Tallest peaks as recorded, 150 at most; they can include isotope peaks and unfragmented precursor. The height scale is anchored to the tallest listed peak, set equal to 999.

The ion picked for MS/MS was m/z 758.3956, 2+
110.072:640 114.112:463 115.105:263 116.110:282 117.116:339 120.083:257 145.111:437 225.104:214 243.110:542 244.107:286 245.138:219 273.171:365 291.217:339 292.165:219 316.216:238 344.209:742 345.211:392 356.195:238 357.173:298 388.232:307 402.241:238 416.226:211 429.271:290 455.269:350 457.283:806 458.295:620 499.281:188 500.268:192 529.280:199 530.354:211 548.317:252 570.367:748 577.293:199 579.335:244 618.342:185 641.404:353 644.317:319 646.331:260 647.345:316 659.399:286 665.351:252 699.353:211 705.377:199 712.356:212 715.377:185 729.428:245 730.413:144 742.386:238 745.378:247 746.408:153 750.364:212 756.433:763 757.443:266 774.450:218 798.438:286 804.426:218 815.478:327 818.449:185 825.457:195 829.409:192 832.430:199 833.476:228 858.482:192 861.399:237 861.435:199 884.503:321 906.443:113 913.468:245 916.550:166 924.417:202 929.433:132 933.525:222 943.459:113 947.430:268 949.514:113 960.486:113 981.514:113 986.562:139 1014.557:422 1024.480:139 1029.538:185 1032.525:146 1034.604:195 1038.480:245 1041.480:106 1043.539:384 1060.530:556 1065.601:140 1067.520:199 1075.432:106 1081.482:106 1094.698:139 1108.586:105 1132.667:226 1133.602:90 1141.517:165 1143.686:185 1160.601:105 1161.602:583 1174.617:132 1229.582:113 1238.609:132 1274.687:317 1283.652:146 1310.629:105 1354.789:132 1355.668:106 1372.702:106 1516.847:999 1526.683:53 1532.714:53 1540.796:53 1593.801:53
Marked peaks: 243.110 y2 | 356.195 y3 | 273.171 b2 | 344.209 b3 | 457.283 b4 | 570.367 b5 | 641.404 b6 | 756.433 b7 | 884.503 b8 | 1160.601 b10 | 225.104 y2-H2O | 1041.480 y9-H2O | 316.216 a3 | 110.072 imm H | 120.083 imm F | 145.111 cleaved tag | 114.112 tag reporter | 115.105 tag reporter | 116.110 tag reporter | 117.116 tag reporter | 345.211 b3 M+1 | 757.443 b7 M+1
Peptide call: [+144.1021]-GAALLADQEFLHS (0.99)
Chemical formula: C65[13C]3H106N17[15N]O21
Calculated mass: 1514.7851 Da
Precursor error: -5.6 ppm
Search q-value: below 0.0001
Source protein: ROK family protein (DN052_10520, A0A2W1KNK0)
Precursor neutral mass: 1514.777 Da

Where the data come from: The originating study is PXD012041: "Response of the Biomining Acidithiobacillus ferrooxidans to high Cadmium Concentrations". The sample is from Acidithiobacillus ferrooxidans ATCC 53993. The study asks how the biomining acidophile Acidithiobacillus ferrooxidans ATCC 53993 copes with high cadmium concentrations. Cells grown without cadmium, cells adapted to 100 mM CdSO4 and cells given a 60 min shock in 75 mM CdSO4 were compared by iTRAQ 4-plex quantitative proteomics. The three labelled samples were pooled into one mix, which was injected three times as technical replicates. Sample conditions: strain: ATCC 53993; material: cells; itraq mix: control (114), adapted to 100 mM CdSO4 (115), 60 min shock in 75 mM CdSO4 (116). Cleavage enzyme: trypsin. Spectra were acquired on TripleTOF 5600.